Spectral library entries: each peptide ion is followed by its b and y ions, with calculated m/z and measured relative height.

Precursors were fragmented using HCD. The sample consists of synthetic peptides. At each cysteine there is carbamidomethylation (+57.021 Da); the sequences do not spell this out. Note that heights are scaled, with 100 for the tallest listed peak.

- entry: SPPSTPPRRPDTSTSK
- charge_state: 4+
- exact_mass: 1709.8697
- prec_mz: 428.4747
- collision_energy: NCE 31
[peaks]
509.602  100.0 <y14³⁺> / 185.092  7.0 <b2>
715.373  5.1 <y13²⁺> / 477.251  3.6 <y13³⁺>
147.113  3.4 <y1> / 541.953  2.4 <y15³⁺>
621.333  2.3 <y11²⁺> / 523.272  2.1 <y5>
671.857  1.6 <y12²⁺> / 493.251  1.4 <b14³⁺>
234.145  1.0 <y2> / 763.900  1.0 <y14²⁺>
414.558  0.6 <y11³⁺> / 735.352  0.6 <y7>
448.241  0.5 <y12³⁺> / 446.230  0.4 <y8²⁺>
382.207  0.4 <y10³⁺> / 422.225  0.3 <y4>

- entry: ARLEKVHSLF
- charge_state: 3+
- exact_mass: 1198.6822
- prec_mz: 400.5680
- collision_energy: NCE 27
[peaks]
166.086  100.0 <y1> / 517.809  91.1 <b9²⁺>
461.267  86.3 <b8²⁺> / 417.751  55.3 <b7²⁺>
470.272  14.4 <b4> / 279.170  7.3 <y2>
228.146  5.2 <b2> / 598.367  4.2 <b5>
697.436  3.9 <b6> / 503.261  3.6 <y4>
341.230  3.6 <b3> / 602.330  2.0 <y5>
349.221  1.4 <b6²⁺> / 834.494  1.2 <b7>
365.716  0.9 <y6²⁺> / 730.425  0.8 <y6>
235.640  0.7 <b4²⁺>

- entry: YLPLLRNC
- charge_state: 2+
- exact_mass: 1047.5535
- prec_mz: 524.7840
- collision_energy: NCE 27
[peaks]
386.710  100.0 <y6²⁺> / 772.413  56.9 <y6>
562.277  13.6 <y4> / 277.155  9.9 <b2>
675.361  7.4 <y5> / 449.193  2.6 <y3>
443.252  1.7 <y7²⁺> / 179.048  1.3 <y1>
293.091  0.6 <y2> / 374.207  0.5 <b3>
885.497  0.5 <y7> / 487.292  0.4 <b4>
870.520  0.2 <b7> / 756.477  0.2 <b6>
600.376  0.2 <b5> / 338.184  0.1 <y5²⁺>

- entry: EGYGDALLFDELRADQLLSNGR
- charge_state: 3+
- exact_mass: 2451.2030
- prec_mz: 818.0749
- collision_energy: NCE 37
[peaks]
873.960  100.0 <y15²⁺> / 817.418  81.2 <y14²⁺>
686.371  74.2 <y12²⁺> / 787.442  62.9 <y7>
966.021  58.8 <y17²⁺> / 930.502  54.3 <y16²⁺>
621.849  50.1 <y11²⁺> / 1052.045  42.6 <y19²⁺>
973.506  30.2 <y9> / 743.884  25.2 <y13²⁺>
433.215  24.0 <y4> / 187.071  20.6 <b2>
175.119  19.1 <y1> / 546.299  18.5 <y5>
1023.534  17.0 <y18²⁺> / 659.383  13.8 <y6>
407.156  12.8 <b4> / 902.469  12.3 <y8>
232.140  11.7 <y2> / 565.307  7.3 <y10²⁺>
346.183  7.2 <y3> / 1133.577  3.4 <y20²⁺>
350.135  2.9 <b3> / 1162.088  2.8 <y21²⁺>
593.220  1.9 <b6> / 1479.711  1.9 <b13>
522.183  1.4 <b5> / 706.304  1.3 <b7>